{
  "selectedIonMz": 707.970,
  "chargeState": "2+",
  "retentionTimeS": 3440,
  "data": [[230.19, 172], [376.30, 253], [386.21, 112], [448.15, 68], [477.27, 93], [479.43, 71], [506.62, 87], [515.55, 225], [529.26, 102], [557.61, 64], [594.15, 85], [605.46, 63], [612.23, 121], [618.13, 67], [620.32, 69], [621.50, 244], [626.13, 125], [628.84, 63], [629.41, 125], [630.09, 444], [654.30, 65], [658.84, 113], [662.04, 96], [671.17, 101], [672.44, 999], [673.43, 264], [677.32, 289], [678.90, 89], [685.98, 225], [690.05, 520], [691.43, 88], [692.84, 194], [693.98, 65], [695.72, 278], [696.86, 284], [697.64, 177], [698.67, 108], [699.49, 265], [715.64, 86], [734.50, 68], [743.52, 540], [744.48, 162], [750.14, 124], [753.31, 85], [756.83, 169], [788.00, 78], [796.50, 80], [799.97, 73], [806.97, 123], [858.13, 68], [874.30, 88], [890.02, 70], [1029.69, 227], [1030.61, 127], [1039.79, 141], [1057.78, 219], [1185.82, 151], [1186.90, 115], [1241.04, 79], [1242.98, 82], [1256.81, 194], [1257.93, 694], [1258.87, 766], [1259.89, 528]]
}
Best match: [TMT6plex]-GVK[TMT6plex]PQAK[TMT6plex] (likely)
Neutral mass: 1413.925 Da
Peaks accounted for:
376.30 → y1
386.21 → b2
515.55 → y5 2+
654.30 → y4-H2O
672.44 → y4
673.43 → y4 M+1
715.64 → a3
743.52 → b3
744.48 → b3 M+1
1029.69 → y5
1030.61 → y5 M+1
1039.79 → b6

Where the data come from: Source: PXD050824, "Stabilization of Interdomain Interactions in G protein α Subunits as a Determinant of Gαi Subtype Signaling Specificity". The sample is from Homo sapiens. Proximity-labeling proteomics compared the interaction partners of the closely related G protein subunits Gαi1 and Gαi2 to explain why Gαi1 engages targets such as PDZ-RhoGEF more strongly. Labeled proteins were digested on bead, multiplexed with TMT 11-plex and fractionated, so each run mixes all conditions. Enzymatic digestion was performed using trypsin. Peptides were fragmented with CID and the spectra were recorded on Orbitrap Fusion. Fragment tolerance: 0.5 m/z.